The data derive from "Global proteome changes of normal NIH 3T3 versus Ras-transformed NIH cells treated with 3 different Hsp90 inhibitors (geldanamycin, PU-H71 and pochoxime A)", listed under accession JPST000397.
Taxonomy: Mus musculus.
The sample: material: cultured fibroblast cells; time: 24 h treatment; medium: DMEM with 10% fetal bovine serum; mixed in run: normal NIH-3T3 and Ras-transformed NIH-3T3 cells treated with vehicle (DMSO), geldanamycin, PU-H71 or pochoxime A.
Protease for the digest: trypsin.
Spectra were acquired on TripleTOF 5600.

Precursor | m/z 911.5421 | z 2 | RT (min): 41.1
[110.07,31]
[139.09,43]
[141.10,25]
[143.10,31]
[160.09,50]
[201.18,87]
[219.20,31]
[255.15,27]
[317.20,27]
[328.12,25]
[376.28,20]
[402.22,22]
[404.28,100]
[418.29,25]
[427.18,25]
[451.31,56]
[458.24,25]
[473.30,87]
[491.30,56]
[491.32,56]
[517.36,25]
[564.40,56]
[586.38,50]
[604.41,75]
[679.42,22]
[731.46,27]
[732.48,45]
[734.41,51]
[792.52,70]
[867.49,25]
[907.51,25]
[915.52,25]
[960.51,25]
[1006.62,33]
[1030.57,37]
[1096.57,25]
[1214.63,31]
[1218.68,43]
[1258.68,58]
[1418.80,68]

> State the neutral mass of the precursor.
In daltons, 1821.070, from (m/z − 1.00728) × 2.

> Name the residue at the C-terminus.
Lysine, symbol K.

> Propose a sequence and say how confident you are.
[iTRAQ8plex]-VSLPDVDLDLK[iTRAQ8plex] - 0.99

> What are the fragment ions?
404.28	b1
427.18	internal PDVD
451.31	y1
473.30	b2-H2O
491.32	b2
564.40	y2
586.38	b3-H2O
604.41	b3
679.42	y3
792.52	y4
1006.62	y6
1030.57	b7
1218.68	y8
1258.68	b9
1418.80	y10